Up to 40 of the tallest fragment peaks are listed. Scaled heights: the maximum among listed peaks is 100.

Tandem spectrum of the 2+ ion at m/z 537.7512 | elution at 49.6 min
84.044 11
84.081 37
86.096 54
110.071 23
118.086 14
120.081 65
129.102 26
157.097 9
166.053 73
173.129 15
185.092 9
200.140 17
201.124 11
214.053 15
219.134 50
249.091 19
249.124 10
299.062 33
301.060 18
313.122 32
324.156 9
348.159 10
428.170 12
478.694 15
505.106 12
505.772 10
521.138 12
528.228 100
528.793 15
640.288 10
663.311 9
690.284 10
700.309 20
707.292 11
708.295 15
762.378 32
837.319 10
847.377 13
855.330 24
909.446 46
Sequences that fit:
1. KSFEGNVFM(ox) (confidence 0.90)
Mods: oxidation on M9
Elemental formula: C48H71N11O15S
Monoisotopic mass: 1073.4852 Da
Bond coverage: 3 of 8
Measured neutral mass: 1073.488 Da
Order not fixed by the main ion series: K1-N6
Explained peaks: {"166.053": "y1", "313.122": "y2", "663.311": "b6", "762.378": "b7", "909.446": "b8", "249.124": "y2-CH4SO", "84.044": "imm E-H2O", "84.081": "imm K-NH3", "120.081": "imm F"}

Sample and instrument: Taxon: Homo sapiens. Sample details: run type: fraction series; strain: SK-N-MC expressing HLA-A*02:01; material: cells; health: Ewing sarcoma; treatment: interferon gamma; dose: 100 IU/mL; time: 24 h; extract: HLA class I peptides (bb7.2 immunoprecipitation); fraction: 1. Note that the peptides were measured with no protease digestion. Fragment spectra were generated by HCD and measured on Orbitrap Fusion.